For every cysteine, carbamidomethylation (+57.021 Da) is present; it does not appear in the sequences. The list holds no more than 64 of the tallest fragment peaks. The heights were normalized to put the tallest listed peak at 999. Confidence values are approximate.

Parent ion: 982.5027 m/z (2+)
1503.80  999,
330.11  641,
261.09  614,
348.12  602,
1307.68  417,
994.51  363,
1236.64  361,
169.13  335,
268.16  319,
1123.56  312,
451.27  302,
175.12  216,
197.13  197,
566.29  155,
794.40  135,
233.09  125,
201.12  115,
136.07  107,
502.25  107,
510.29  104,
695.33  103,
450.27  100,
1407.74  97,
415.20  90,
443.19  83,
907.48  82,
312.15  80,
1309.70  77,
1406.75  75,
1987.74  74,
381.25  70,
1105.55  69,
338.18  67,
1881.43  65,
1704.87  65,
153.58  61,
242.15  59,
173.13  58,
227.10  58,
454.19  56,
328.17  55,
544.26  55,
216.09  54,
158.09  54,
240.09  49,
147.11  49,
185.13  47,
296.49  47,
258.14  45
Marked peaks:
* 1503.80 = y(13)
* 330.11 = b(3)-H2O
* 261.09 = b(2)
* 348.12 = b(3)
* 1307.68 = y(11)
* 994.51 = y(8)
* 1236.64 = y(10)
* 169.13 = internal PV-CO
* 268.16 = internal PVA
* 1123.56 = y(9)
* 451.27 = y(3)
* 175.12 = y(1)
* 197.13 = internal PV
* 566.29 = y(4)
* 794.40 = y(6)
* 233.09 = a(2)
* 201.12 = internal SL
* 136.07 = imm(Y)
* 695.33 = y(5)
* 1407.74 = y(12) 13C
* 443.19 = b(4)-H2O
* 907.48 = y(7)
* 1406.75 = y(12)
* 381.25 = internal LPVA
* 1105.55 = y(9)-H2O
* 338.18 = y(2)
* 173.13 = internal SL-CO
* 158.09 = y(1)-NH3
* 185.13 = internal AL
Assignment: MESLPVALESLVEDIYR
Assignment confidence: confident
Modifications: none; Calculated monoisotopic mass: 1962.9972 Da; Error: -3.2 ppm; Matched intensity: 84%; Cleavages seen: 15 of 16; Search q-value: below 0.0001; Neutral mass: 1962.991 Da

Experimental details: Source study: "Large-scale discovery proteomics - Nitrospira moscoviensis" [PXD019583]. This one is from Nitrospira moscoviensis. Conditions of this sample: run type: fraction series; strain: M-1; genome: NZ_CP011801.1; material: cells; medium: NOB mineral salts medium with nitrite; setting: membrane bioreactor, steady state; extract: soluble protein fraction, high pH reversed-phase fractionated; fraction: high pH fraction 6. Digestion enzyme: trypsin. Source instrument: Q Exactive.